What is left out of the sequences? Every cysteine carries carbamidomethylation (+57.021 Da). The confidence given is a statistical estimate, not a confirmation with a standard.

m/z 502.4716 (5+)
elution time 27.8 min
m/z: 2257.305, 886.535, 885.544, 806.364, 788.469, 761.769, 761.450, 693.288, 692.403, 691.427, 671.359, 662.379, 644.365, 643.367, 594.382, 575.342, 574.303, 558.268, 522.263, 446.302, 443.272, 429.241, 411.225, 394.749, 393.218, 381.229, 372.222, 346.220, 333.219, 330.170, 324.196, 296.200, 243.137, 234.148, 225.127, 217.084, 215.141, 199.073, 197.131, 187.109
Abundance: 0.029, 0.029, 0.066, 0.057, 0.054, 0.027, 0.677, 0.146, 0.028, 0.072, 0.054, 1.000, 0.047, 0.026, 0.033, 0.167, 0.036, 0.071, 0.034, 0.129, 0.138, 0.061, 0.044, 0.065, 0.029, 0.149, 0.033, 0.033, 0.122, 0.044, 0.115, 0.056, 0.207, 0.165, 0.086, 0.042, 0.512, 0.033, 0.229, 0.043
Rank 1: ELSHEDLEPPPEHIPPPPRPPK (90%)
Modifications: none | Calculated monoisotopic mass: 2507.2809 Da | Matched intensity: 34% | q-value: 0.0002 | Source protein: Tyrosine-protein phosphatase non-receptor type 1 (PTPN1, P18031) | Location: 293-314 | Protein's organism: Homo sapiens | Neutral mass: 2507.322 Da
Assignments:
215.141 → a2
225.127 → b2-H2O
243.137 → b2
324.196 → y3-NH3
330.170 → b3
346.220 → y6++
394.749 → y7++
443.272 → y8++
574.303 → int. PPEHI
594.382 → y5
671.359 → int. PPPEHI
691.427 → y6
693.288 → b6-H2O
788.469 → y7
806.364 → b7-H2O
885.544 → y8

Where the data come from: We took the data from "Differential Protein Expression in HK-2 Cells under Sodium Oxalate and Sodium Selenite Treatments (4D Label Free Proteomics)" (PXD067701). The sample material stems from Homo sapiens. Recorded for this sample: strain: HK-2; material: cells; treatment: sodium oxalate. Digestion enzyme: trypsin. Fragmentation was carried out by HCD, with Q Exactive as the instrument.